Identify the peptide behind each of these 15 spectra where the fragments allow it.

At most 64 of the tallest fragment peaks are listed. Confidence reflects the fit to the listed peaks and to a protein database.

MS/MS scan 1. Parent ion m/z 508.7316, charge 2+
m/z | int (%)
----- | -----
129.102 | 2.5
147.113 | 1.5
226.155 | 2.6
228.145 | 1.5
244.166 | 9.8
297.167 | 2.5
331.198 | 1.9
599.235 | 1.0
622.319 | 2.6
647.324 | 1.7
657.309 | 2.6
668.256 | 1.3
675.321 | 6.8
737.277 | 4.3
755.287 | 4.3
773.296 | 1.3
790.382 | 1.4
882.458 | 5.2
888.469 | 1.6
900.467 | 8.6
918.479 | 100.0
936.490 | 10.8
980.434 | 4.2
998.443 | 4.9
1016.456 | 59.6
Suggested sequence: RAS[Phospho]FGSSPK (0.90)
Neutral mass: 1015.449 Da
Identified fragments: 129.102: y1-H2O | 147.113: y1 | 226.155: y2-H2O | 228.145: b2 | 244.166: y2 | 297.167: b3-H3PO4 | 331.198: y3 | 599.235: b5 | 622.319: y6 | 668.256: b6-H2O | 675.321: b7-H3PO4 | 755.287: b7-H2O | 773.296: b7 | 1016.456: p

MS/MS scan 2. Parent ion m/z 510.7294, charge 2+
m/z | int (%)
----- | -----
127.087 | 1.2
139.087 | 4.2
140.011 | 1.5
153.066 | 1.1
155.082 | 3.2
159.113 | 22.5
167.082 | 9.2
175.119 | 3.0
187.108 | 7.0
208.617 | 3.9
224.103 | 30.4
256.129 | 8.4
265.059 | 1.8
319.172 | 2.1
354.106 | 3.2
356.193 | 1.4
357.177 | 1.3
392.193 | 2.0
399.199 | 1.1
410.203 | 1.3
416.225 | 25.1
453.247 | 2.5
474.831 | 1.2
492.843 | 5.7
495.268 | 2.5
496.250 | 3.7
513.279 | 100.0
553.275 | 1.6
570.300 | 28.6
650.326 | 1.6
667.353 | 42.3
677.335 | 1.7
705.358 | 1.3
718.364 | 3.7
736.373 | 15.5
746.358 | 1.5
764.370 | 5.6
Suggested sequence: SVS[Phospho]PGPPGSR (0.99)
Neutral mass: 1019.444 Da
Identified fragments: 127.087: internal-PG-CO | 155.082: internal-PG | 159.113: a2 | 175.119: y1 | 187.108: b2 | 256.129: b3-H3PO4 | 265.059: internal-S[Phospho]P | 319.172: y3 | 354.106: b3 | 399.199: y4-NH3 | 410.203: b5-H3PO4 | 416.225: y4 | 495.268: y5-H2O | 496.250: y5-NH3 | 513.279: y5 | 553.275: y6-NH3 | 570.300: y6 | 650.326: y7-NH3 | 667.353: y7 | 736.373: y8-H3PO4

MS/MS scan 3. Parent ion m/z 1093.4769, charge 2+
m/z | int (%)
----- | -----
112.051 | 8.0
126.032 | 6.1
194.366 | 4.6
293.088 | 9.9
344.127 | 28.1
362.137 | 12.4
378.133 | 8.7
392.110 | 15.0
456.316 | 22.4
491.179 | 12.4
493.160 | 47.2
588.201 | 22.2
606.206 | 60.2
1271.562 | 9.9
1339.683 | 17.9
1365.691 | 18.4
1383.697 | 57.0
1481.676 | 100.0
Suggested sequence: [Acetyl]-ATM[Oxidation]EDVPLDTSTS[Phospho]DEPVIK (0.30); or [Acetyl]-ATM[Oxidation]EDVPLDTS[Phospho]TSDEPVIK (0.30); or [Acetyl]-ATM[Oxidation]EDVPLDT[Phospho]STSDEPVIK (0.15); or [Acetyl]-ATM[Oxidation]EDVPLDTST[Phospho]SDEPVIK (0.15)
The doubt is over which residue is modified.
Neutral mass: 2184.939 Da
Identified fragments, taking the likeliest candidate: 344.127: b3-H2O | 362.137: b3 | 378.133: internal-TM[Oxidation]E | 392.110: internal-M[Oxidation]ED | 456.316: y4 | 491.179: b4 | 493.160: internal-TM[Oxidation]ED | 588.201: b5-H2O | 606.206: b5 | 1383.697: y13-H3PO4 | 1481.676: y13

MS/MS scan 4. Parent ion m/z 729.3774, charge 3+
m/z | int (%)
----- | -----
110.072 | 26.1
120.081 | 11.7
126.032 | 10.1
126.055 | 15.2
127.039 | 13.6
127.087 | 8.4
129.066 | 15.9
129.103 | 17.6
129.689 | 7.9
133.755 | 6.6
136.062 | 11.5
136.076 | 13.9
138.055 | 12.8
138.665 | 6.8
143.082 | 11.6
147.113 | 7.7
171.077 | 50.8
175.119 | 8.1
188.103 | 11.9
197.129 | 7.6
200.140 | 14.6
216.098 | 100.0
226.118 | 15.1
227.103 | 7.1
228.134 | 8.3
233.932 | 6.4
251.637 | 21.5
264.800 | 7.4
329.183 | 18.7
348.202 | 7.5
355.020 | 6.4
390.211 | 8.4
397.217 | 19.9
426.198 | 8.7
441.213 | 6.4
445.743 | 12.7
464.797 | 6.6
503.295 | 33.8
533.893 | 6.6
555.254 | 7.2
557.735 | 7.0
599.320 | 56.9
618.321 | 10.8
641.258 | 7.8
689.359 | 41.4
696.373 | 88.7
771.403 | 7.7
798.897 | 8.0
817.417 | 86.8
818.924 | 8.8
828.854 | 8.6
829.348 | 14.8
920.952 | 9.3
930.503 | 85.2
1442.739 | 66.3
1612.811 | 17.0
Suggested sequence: TNINLQDTNNKLQADIQSR (0.99)
Neutral mass: 2185.110 Da
Identified fragments: 175.119: y1 | 188.103: a2 | 216.098: b2 | 329.183: b3 | 390.211: y3 | 426.198: b4-NH3 | 503.295: y4 | 618.321: y5 | 689.359: y6 | 817.417: y7 | 930.503: y8 | 1612.811: y14-H2O

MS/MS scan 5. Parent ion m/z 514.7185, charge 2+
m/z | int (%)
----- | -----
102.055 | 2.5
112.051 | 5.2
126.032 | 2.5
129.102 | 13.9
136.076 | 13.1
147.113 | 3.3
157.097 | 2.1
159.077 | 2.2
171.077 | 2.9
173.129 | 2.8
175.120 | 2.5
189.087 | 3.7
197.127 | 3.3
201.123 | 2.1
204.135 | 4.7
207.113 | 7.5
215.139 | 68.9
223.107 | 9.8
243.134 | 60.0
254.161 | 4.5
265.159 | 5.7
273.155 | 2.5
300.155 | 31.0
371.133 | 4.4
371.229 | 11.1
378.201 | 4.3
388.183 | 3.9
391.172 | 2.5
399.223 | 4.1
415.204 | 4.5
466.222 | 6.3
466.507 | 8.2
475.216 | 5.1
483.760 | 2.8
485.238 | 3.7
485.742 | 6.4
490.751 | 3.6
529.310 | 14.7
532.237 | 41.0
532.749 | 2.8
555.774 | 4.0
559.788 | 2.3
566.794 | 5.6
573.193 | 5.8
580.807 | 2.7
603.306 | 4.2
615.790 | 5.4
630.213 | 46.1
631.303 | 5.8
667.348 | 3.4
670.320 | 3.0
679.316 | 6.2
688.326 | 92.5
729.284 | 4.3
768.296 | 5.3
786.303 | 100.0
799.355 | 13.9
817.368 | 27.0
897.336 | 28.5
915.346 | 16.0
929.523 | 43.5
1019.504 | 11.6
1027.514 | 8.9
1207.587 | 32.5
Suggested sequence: IEGVGSDS[Phospho]GK (0.98)
Neutral mass: 1027.422 Da
Identified fragments: 102.055: imm. E | 129.102: y1-H2O | 147.113: y1 | 157.097: internal-GV | 204.135: y2 | 215.139: a2 | 243.134: b2 | 273.155: y3-H3PO4 | 300.155: b3 | 371.133: y3 | 371.229: a4 | 388.183: y4-H3PO4 | 399.223: b4 | 475.216: y5-H3PO4 | 532.237: y6-H3PO4 | 573.193: y5 | 630.213: y6 | 631.303: y7-H3PO4 | 688.326: y8-H3PO4 | 729.284: y7 | 768.296: y8-H2O | 786.303: y8 | 817.368: y9-H3PO4 | 897.336: y9-H2O | 915.346: y9

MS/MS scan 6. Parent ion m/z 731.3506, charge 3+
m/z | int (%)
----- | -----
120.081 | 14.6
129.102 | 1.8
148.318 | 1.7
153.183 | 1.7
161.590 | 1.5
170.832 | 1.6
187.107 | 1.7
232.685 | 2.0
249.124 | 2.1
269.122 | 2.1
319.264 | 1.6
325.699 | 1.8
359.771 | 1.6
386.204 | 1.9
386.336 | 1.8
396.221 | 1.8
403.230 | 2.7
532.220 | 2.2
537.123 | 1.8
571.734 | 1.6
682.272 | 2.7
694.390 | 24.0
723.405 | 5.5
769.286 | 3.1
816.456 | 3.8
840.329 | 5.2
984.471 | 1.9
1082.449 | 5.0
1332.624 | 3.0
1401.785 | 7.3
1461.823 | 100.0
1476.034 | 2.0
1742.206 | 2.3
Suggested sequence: RAS[Phospho]TGSEAIEFFTNVVQQK (0.40); or RASTGS[Phospho]EAIEFFTNVVQQK (0.30); or RAST[Phospho]GSEAIEFFTNVVQQK (0.20)
The doubt is over which residue is modified.
Neutral mass: 2191.030 Da
Identified fragments, taking the likeliest candidate: 120.081: imm. F | 129.102: y1-H2O | 386.204: y3-NH3 | 403.230: y3 | 769.286: b7 | 816.456: y7 | 840.329: b8 | 984.471: b10-H3PO4 | 1082.449: b10

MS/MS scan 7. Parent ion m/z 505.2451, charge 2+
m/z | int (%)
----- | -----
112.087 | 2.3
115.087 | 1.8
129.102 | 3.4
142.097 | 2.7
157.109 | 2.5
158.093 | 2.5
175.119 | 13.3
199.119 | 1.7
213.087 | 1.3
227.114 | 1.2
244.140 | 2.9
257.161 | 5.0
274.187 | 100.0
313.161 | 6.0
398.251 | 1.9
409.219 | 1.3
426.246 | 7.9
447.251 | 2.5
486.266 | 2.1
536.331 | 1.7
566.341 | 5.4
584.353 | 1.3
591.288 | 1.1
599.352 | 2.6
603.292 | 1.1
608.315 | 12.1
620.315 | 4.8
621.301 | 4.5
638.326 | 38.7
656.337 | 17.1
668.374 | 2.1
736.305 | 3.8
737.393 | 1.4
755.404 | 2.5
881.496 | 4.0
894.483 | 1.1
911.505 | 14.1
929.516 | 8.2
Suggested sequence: RSS[Phospho]LPDVR (0.98)
Neutral mass: 1008.476 Da
Identified fragments: 112.087: imm. R-NH3 | 157.109: y1-H2O | 158.093: y1-NH3 | 175.119: y1 | 213.087: internal-PD | 227.114: b2-NH3 | 244.140: b2 | 257.161: y2-NH3 | 274.187: y2 | 313.161: b3-H3PO4 | 426.246: b4-H3PO4 | 486.266: y4 | 599.352: y5 | 638.326: b6-H3PO4 | 668.374: y6-H3PO4 | 736.305: b6 | 737.393: b7-H3PO4 | 755.404: y7-H3PO4

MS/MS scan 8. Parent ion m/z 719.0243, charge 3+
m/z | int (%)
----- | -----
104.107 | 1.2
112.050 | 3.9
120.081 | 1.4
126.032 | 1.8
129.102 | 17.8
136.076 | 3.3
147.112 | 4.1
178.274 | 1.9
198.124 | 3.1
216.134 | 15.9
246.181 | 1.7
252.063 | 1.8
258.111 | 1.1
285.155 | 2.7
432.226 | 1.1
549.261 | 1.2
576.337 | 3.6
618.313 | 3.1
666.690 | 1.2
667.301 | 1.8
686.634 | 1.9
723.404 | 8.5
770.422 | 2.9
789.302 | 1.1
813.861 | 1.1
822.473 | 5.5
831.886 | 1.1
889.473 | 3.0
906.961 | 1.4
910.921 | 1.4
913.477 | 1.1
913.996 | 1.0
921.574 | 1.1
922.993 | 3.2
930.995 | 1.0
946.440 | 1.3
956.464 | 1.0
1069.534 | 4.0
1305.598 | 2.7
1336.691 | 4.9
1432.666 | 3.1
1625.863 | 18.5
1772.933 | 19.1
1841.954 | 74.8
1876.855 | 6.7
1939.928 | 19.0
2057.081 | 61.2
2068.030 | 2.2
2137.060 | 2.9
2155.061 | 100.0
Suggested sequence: SKS[Phospho]FSGRPSYGVVFGTTAVK (0.55); or SKSFSGRPS[Phospho]YGVVFGTTAVK (0.15); or SKSFS[Phospho]GRPSYGVVFGTTAVK (0.10); or S[Phospho]KSFSGRPSYGVVFGTTAVK (0.10); or other (0.10)
The doubt is over which residue is modified.
Neutral mass: 2154.051 Da
Identified fragments, taking the likeliest candidate: 120.081: imm. F | 129.102: y1-H2O | 136.076: imm. Y | 147.112: y1 | 198.124: b2-H2O | 216.134: b2 | 246.181: y2 | 285.155: b3-H3PO4 | 432.226: b4-H3PO4 | 576.337: y6 | 618.313: b12-H3PO4²⁺ | 667.301: b12²⁺ | 723.404: y7 | 822.473: y8 | 910.921: b17-H2O²⁺ | 946.440: b18-H2O²⁺ | 1432.666: b13 | 1625.863: y16 | 1772.933: y17 | 1841.954: y18-H3PO4 | 1939.928: y18 | 2068.030: y19 | 2155.061: p

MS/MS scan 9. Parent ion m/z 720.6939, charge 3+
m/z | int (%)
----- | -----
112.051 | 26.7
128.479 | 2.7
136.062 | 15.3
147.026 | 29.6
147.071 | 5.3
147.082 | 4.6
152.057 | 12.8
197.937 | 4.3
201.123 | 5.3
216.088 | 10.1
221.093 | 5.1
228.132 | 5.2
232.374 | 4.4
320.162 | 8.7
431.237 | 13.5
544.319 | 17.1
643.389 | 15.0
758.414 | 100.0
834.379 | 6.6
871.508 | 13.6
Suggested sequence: YGVANDVDLNNNIDVLQQR (0.90)
Neutral mass: 2159.060 Da
Identified fragments: 221.093: b2 | 320.162: b3 | 431.237: y3 | 544.319: y4 | 643.389: y5 | 758.414: y6 | 834.379: b8 | 871.508: y7

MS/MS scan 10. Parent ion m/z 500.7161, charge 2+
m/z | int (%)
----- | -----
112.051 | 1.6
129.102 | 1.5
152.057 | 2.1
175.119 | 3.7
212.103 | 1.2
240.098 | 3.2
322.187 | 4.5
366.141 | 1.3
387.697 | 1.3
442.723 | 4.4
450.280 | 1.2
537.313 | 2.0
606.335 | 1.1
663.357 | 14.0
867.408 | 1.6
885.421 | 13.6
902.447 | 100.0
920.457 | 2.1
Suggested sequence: [Gln->pyro-Glu]-QQGS[Phospho]SKFR (0.98)
Neutral mass: 999.418 Da
Identified fragments: 175.119: y1 | 212.103: a2 | 240.098: b2 | 322.187: y2 | 366.141: b4-H3PO4 | 450.280: y3 | 537.313: y4 | 606.335: y5-H3PO4 | 663.357: y6-H3PO4

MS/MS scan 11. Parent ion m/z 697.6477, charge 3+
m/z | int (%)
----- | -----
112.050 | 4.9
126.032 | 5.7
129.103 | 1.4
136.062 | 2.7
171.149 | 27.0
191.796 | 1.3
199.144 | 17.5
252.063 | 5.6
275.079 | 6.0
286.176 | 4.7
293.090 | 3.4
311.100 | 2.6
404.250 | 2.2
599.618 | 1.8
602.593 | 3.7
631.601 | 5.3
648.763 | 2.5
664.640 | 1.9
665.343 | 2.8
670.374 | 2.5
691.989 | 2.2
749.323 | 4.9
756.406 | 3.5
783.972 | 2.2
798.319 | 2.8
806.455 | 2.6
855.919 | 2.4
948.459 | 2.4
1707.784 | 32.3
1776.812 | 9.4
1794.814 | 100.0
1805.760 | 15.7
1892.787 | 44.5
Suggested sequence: VVSPIAEHADEQES[Phospho]DKEK (0.60); or other (0.40)
Neutral mass: 2089.921 Da
Identified fragments: 129.103: y1-H2O | 171.149: a2 | 199.144: b2 | 286.176: b3 | 404.250: y3 | 602.593: y15³⁺ | 631.601: y16³⁺ | 749.323: y13-H3PO4²⁺ | 798.319: y13²⁺ | 1707.784: y15-H3PO4 | 1794.814: y16-H3PO4 | 1805.760: y15 | 1892.787: y16

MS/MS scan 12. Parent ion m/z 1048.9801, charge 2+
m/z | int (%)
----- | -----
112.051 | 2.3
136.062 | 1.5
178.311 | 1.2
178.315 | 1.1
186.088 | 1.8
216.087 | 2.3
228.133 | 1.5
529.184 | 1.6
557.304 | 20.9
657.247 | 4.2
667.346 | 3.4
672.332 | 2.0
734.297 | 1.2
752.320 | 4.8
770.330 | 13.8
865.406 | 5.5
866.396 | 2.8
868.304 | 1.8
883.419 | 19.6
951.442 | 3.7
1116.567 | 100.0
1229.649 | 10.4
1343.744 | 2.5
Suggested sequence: S[Phospho]EAGSDQLIPSFIDPSTPR (0.50); or SEAGS[Phospho]DQLIPSFIDPSTPR (0.35)
The doubt is over which residue is modified.
Neutral mass: 2095.946 Da
Identified fragments, taking the likeliest candidate: 529.184: b6-H3PO4 | 557.304: y5 | 657.247: b7-H3PO4 | 672.332: y6 | 770.330: b8-H3PO4 | 868.304: b8 | 883.419: b9-H3PO4 | 1116.567: y10 | 1229.649: y11

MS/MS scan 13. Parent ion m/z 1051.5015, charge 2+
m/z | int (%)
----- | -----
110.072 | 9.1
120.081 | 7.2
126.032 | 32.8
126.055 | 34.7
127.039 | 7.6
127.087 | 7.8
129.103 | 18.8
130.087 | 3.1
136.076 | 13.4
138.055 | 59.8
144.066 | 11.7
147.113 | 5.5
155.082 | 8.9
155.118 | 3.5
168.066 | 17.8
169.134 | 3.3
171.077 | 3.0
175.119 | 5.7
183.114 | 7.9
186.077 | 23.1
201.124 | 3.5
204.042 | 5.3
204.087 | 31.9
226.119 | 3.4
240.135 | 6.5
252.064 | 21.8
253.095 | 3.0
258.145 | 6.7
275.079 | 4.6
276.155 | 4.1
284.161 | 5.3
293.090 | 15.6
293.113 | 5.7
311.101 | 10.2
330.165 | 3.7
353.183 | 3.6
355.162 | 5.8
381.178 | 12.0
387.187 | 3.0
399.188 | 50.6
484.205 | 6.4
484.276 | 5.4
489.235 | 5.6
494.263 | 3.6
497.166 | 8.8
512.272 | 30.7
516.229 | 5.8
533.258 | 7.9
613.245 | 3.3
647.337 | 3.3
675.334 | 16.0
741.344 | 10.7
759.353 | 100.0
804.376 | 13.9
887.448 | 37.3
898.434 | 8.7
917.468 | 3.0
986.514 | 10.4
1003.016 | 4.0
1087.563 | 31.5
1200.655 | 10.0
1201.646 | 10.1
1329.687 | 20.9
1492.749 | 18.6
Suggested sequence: SIT[Phospho]DLYEITVKPEQEEK (0.50); or S[Phospho]ITDLYEITVKPEQEEK (0.50)
The doubt is over which residue is modified.
Neutral mass: 2100.988 Da
Identified fragments, taking the likeliest candidate: 129.103: y1-H2O | 130.087: y1-NH3 | 136.076: imm. Y | 147.113: y1 | 183.114: b2-H2O | 201.124: b2 | 258.145: y2-H2O | 276.155: y2 | 284.161: b3-H3PO4 | 293.113: internal-YE | 355.162: internal-PEQ | 387.187: y3-H2O | 399.188: b4-H3PO4 | 484.205: internal-PEQE | 497.166: b4 | 512.272: b5-H3PO4 | 516.229: y4-NH3 | 533.258: y4 | 613.245: internal-PEQEE | 675.334: b6-H3PO4 | 741.344: y6-H2O | 759.353: y6 | 804.376: b7-H3PO4 | 887.448: y7 | 917.468: b8-H3PO4 | 986.514: y8 | 1087.563: y9 | 1200.655: y10 | 1329.687: y11 | 1492.749: y12

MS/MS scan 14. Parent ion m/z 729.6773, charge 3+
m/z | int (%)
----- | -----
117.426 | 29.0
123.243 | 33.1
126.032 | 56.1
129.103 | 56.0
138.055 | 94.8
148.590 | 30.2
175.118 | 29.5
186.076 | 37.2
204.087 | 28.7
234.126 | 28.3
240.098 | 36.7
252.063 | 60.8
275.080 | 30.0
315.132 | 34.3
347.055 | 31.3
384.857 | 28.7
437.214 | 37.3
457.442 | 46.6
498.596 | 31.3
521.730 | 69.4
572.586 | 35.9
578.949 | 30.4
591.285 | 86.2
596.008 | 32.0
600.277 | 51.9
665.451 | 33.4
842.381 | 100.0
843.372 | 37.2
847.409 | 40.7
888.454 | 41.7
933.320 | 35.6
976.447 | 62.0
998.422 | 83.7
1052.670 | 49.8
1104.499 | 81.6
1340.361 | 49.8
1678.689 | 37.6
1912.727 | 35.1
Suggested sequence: HEGLYQNLQQEQQSQNSR (0.90)
Neutral mass: 2186.010 Da
Identified fragments: 175.118: y1 | 437.214: b4 | 591.285: y5 | 600.277: b5 | 842.381: b7 | 847.409: y7 | 976.447: y8 | 1104.499: y9

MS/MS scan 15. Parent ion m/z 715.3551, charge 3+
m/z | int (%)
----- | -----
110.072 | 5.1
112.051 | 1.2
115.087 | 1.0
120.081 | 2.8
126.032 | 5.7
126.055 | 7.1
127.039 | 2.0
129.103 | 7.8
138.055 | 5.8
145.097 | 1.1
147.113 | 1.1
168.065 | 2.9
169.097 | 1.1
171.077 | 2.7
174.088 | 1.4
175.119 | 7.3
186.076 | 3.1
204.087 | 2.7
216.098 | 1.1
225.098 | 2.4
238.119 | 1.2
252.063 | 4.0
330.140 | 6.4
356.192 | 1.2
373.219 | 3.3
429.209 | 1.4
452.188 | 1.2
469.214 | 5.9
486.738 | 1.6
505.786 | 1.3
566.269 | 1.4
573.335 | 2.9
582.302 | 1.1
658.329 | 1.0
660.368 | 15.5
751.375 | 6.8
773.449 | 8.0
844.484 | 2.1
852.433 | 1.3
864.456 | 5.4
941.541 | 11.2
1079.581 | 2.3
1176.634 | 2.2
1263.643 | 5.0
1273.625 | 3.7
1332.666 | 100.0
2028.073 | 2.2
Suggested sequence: NSQVHSAKPSS[Phospho]PALSTVPTR (0.95)
Neutral mass: 2143.043 Da
Identified fragments: 110.072: imm. H | 174.088: a2 | 175.119: y1 | 330.140: b3 | 356.192: y3-NH3 | 373.219: y3 | 429.209: b4 | 505.786: y10-H3PO4²⁺ | 566.269: b5 | 573.335: y5 | 660.368: y6 | 773.449: y7 | 844.484: y8 | 852.433: b8 | 941.541: y9 | 1273.625: b13-H3PO4

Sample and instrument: The biological material was derived from Exaiptasia diaphana. Phosphoproteomics of the sea anemone Aiptasia comparing aposymbiotic (symbiont-free) and symbiotic anemones. Urea lysis, FASP trypsin/Lys-C digestion, high pH reversed-phase fractionation, TiO2 phosphopeptide enrichment, nanoLC on C18 with Q Exactive HF (DDA) or Orbitrap Fusion Lumos (DIA). The protein sample was treated with trypsin for digestion. Peaks come from MaxQuant's processed lists, in which most multiply charged fragments are given as 1+.